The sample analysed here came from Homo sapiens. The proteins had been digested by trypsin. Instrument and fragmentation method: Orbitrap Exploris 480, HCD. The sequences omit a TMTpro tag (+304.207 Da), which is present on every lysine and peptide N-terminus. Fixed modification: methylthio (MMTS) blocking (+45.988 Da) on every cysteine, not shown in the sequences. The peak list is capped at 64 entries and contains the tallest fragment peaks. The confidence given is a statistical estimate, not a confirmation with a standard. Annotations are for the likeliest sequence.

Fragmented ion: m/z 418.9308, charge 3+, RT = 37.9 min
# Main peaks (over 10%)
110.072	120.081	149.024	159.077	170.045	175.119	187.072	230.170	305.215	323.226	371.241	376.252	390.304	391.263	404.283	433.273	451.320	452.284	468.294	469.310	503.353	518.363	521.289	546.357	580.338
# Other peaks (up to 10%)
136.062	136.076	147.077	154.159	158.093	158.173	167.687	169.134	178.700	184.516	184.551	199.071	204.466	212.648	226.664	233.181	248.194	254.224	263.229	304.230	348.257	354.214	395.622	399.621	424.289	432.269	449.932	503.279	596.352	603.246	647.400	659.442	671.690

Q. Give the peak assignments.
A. 158.093 (y1-NH3); 175.119 (y1); 305.215 (intact tag); 348.257 (a1); 354.214 (y3-NH3); 371.241 (y3); 376.252 (b1); 433.273 (b2); 452.284 (int. LLQP); 468.294 (y4); 518.363 (a3); 546.357 (b3); 596.352 (y5); 659.442 (b4)

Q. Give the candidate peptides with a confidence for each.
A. AGLLQPPVR [99%]

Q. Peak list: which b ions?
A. b1, b2, b3 and b4.

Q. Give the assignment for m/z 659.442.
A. m/z: 659.442 | Ion: b4 | Description: the first 4 residues (AGLL), charge 1+

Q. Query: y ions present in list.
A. y1, y3, y4 and y5.

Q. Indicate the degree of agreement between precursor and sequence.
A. Calculated m/z 418.9333 implies an error of -5.9 ppm.